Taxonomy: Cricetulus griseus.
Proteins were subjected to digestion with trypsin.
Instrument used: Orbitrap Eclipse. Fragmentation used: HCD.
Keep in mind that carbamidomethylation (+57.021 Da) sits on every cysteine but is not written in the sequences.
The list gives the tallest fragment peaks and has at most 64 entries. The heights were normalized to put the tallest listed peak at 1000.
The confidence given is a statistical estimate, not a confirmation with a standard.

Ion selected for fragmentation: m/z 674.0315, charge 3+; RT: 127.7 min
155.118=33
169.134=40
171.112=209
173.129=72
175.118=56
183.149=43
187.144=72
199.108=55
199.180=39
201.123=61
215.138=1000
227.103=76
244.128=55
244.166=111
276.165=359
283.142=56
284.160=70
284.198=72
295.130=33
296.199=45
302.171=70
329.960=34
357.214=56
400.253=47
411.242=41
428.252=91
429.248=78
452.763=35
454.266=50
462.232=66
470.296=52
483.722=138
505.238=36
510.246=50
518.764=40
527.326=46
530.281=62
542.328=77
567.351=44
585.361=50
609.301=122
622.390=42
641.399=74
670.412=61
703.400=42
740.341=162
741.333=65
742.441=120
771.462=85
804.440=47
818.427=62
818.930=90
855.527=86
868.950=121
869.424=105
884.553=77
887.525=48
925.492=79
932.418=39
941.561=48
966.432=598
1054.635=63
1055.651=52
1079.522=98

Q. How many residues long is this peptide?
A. 18 residues.

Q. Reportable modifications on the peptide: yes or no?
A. The answer is no.

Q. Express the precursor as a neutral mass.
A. 2019.073 Da, obtained as 3 × (m/z − 1.00728).

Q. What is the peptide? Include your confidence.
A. AVITSLLDKIPEMFADTR, 99%

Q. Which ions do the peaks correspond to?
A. 966.432 -> y8 | 276.165 -> y2 | 171.112 -> b2 | 740.341 -> y6 | 483.722 -> y8^2 | 609.301 -> y5 | 868.950 -> y15^2 | 1079.522 -> y9 | 818.930 -> y14^2 13C | 925.492 -> y16^2 | 284.198 -> b3 | 284.160 -> int. ITS-H2O | 302.171 -> int. ITS | 462.232 -> y4 | 818.427 -> y14^2 | 175.118 -> y1 | 357.214 -> int. LDK | 470.296 -> int. LLDK | 454.266 -> b5-H2O | 585.361 -> b6 | 941.561 -> b9 | 567.351 -> b6-H2O

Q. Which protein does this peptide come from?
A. Protein transport protein Sec24C (Sec24c, G3GWP1), residues 597 to 614; it is shared, with other genes numbering 1.

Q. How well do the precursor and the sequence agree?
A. Error +0.8 ppm vs. calculated m/z 674.0310.

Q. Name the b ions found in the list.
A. b2, b3, b6 and b9.

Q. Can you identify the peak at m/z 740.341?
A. m/z 740.341, ion y6, the last 6 residues (MFADTR), charge 1+.